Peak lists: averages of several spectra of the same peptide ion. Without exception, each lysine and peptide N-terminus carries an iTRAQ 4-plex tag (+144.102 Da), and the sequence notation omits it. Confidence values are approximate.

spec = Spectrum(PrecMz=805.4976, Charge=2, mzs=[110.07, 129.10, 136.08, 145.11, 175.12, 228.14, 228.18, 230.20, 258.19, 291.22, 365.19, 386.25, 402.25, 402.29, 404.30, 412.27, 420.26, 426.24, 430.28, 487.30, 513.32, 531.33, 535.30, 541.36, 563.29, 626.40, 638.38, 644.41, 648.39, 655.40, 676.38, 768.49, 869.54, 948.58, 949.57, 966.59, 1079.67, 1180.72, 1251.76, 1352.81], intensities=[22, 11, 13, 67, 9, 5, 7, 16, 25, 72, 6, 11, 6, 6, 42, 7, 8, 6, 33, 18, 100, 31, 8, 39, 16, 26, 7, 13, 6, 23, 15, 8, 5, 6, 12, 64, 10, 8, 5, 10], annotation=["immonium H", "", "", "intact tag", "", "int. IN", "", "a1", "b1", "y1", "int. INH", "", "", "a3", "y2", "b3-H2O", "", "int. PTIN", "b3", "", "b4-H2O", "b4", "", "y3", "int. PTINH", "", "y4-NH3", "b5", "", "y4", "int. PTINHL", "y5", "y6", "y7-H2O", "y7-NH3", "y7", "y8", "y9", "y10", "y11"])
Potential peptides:
1) ITATLPTINHLK (firm)
Matched intensity: 85%; Order not shown by the fragments: none

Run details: The sample derives from Plasmodium falciparum. Ions fragmented via HCD.